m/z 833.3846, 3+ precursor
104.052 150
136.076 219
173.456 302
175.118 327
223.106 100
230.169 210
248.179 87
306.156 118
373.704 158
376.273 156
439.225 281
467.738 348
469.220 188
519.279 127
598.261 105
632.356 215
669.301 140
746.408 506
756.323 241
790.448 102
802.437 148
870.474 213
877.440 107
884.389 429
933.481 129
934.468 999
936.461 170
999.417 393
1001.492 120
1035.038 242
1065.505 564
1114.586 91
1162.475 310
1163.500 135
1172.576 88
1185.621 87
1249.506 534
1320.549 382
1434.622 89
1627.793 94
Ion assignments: 104.052 is imm. M; 136.076 is imm. Y; 175.118 is y1; 230.169 is cleaved tag; 306.156 is y2; 469.220 is y3; 519.279 is b3; 598.261 is y4; 632.356 is b4; 669.301 is y5; 746.408 is b5; 756.323 is y6; 877.440 is b6; 884.389 is y7; 934.468 is b7; 999.417 is y8; 1065.505 is b8; 1114.586 is b9-CH4SO; 1162.475 is y9; 1185.621 is b10-CH4SO; 1249.506 is y10; 1320.549 is y11
Putative peptide: (tmt)-AM(ox)ALNMGMLASYDQSAEYMR
Assignment confidence: almost certain, 99%
Other candidates: none close
Elemental formula: C102[13C]4H169N26[15N]O34S4; Precursor mass error: +0.3 ppm; Intensity explained: 69%; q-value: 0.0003; Neutral mass: 2497.132 Da

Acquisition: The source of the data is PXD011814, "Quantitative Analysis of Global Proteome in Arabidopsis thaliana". Species: Arabidopsis thaliana. The sample: material: seedling. Digested with trypsin. Acquisition details: instrument Q Exactive, fragmentation HCD.